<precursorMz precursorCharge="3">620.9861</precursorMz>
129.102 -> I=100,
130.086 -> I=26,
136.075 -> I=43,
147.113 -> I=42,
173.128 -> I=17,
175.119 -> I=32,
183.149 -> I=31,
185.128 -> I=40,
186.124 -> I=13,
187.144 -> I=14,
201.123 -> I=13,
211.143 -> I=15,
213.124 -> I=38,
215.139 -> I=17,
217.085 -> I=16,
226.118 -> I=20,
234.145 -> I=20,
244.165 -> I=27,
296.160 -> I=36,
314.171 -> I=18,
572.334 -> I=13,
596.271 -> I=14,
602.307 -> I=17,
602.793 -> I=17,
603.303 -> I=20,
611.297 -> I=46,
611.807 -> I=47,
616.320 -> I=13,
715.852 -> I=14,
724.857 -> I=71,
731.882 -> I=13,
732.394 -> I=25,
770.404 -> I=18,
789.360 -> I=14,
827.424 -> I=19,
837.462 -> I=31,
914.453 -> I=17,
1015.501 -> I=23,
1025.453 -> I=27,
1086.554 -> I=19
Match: (ac)-VATVPQHATSGPGPADVSK
Estimated probability: 85%
Competing matches: none close
Modifications: acetylation on the N-terminus
Calculated mass: 1859.9377 Da
From protein: Filamin-A (Flna, Q8BTM8)
Peak labels: 129.10 is y1-H2O+; 130.09 is y1-NH3+; 147.11 is y1+; 173.13 is internal TV-CO; 185.13 is a2+; 201.12 is internal TV; 213.12 is b2+; 226.12 is internal PQ; 234.15 is y2+; 296.16 is b3-H2O+; 314.17 is b3+; 603.30 is y13-H2O++; 616.32 is y6+; 715.85 is y15-H2O++; 724.86 is y15++; 770.40 is y8+; 827.42 is y9+; 914.45 is y10+; 1015.50 is y11+; 1086.55 is y12+

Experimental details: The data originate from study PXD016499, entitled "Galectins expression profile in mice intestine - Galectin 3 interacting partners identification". This one is from Mus musculus. Sample conditions: strain: C57BL/6; material: jejunum enterocytes. Cleavage enzyme: trypsin. The fragments were produced by HCD.